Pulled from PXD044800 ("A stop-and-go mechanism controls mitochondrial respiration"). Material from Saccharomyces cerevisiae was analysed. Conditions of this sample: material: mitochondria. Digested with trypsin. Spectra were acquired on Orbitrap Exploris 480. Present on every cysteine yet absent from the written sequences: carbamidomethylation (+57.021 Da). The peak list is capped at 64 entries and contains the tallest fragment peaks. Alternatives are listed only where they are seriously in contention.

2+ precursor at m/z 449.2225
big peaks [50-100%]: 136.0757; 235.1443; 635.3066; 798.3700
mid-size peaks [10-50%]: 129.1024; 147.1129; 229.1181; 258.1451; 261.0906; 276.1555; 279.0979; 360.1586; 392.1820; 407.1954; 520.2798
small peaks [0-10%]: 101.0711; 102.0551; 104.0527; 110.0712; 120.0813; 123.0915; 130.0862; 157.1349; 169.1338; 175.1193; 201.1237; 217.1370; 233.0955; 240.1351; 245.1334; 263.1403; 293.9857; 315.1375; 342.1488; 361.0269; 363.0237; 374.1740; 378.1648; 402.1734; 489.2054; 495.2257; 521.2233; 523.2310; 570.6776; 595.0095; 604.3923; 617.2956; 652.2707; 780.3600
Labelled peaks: 136.0757 [imm Y], 635.3066 [y5], 798.3700 [y6], 235.1443 [a2], 407.1954 [y3], 276.1555 [y2], 520.2798 [y4], 258.1451 [y2-H2O], 392.1820 [YDL internal], 229.1181 [DL internal], 147.1129 [y1], 129.1024 [y1-H2O], 279.0979 [YD internal], 360.1586 [b3-H2O], 261.0906 [ME internal], 104.0527 [imm M], 201.1237 [DL-CO internal], 130.0862 [y1-NH3], 263.1403 [b2], 245.1334 [LM internal], 378.1648 [b3], 217.1370 [LM-CO internal], 233.0955 [ME-CO internal], 780.3600 [y6-H2O], 617.2956 [y5-H2O], 374.1740 [LME internal], 102.0551 [imm E]
Matches: {"VYDLMEK": 0.99}
PTMs: none
Molecular formula: C40H64N8O13S
Calculated monoisotopic mass: 896.4314 Da
Protein match: Alcohol dehydrogenase 3, mitochondrial (ADH3, P07246)
Residues: 356-362
Protein's organism: Saccharomyces cerevisiae
Neutral mass: 896.430 Da